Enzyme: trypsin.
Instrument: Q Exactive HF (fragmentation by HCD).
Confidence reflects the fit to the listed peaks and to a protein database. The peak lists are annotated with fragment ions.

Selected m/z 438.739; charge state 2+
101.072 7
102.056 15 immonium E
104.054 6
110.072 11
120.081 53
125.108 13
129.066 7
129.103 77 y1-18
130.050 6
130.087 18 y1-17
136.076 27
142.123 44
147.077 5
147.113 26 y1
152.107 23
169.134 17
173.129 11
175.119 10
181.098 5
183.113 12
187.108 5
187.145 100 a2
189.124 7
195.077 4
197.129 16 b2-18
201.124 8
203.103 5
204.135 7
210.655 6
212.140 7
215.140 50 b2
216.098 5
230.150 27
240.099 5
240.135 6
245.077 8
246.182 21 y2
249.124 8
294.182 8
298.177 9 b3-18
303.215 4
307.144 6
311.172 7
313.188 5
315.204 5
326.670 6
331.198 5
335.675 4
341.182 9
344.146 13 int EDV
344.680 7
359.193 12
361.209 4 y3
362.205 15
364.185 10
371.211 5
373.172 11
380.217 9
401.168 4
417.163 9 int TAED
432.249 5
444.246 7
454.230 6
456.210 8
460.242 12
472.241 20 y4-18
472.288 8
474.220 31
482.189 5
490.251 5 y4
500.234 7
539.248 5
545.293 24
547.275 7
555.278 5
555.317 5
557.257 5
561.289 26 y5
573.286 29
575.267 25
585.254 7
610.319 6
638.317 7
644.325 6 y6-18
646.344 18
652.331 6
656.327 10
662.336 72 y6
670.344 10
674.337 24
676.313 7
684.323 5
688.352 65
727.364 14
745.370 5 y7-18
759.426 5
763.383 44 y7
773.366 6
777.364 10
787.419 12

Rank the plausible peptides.
LTTAEDVK
Estimated probability: 0.99

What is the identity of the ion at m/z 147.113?
m/z 147.113 is y1: the last residue (K), charge 1+.

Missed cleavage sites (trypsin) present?
The peptide contains none.

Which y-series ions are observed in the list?
y1, y2, y3, y4, y5, y6 and y7.